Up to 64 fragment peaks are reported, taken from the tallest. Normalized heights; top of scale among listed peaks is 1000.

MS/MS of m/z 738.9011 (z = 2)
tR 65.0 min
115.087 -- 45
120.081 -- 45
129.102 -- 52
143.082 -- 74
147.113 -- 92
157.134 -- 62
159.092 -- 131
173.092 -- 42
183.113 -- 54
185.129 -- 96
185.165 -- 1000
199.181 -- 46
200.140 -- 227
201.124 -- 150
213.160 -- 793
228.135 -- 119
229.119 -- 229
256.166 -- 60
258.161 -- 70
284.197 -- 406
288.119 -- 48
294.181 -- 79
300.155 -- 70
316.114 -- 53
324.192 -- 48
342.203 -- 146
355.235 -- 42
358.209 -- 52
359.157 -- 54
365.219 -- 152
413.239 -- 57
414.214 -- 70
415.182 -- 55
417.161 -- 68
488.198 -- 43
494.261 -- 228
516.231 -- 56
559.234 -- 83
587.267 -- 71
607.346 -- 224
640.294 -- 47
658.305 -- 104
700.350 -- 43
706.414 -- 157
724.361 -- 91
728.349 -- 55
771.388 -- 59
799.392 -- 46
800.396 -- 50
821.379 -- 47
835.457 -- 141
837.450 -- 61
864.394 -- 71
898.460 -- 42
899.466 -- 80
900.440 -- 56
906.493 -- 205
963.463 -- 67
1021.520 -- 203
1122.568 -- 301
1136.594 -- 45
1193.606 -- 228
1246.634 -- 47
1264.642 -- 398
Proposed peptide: VLAATDAEVIEAFK
Est. probability: 0.99
Close rivals: -
Mods: none
Calculated mass: 1475.7872 Da
Precursor mass error: +0.3 ppm
Matched intensity: 76%
From protein: Tryptophan synthase beta chain (trpB, A0A857DIZ4)
Location: 333-346
Stretches of unproven order: V1-L2
What each peak is:
115.087,internal AA-CO
120.081,immonium F
129.102,y1-H2O
143.082,internal AA
147.113,y1
157.134,internal LA-CO
173.092,internal AT
185.129,internal LA
185.165,a2
201.124,internal EV-CO
213.160,b2
229.119,internal EV
256.166,internal LAA
284.197,b3
288.119,internal ATD
294.181,y2
300.155,internal AEV
316.114,internal DAE
324.192,internal EVI-H2O
342.203,internal EVI
355.235,b4
359.157,internal AATD
365.219,y3
413.239,internal AEVI
415.182,internal DAEV
417.161,internal TDAE
494.261,y4
607.346,y5
706.414,y6
771.388,b8
835.457,y7
906.493,y8
1021.520,y9
1122.568,y10
1193.606,y11
1246.634,y12-H2O
1264.642,y12

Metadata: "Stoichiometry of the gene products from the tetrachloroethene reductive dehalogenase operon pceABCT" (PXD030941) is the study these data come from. This sample is of Dehalobacter restrictus origin. Enzyme: trypsin. Fragment spectra were generated by HCD and measured on Orbitrap Exploris 480.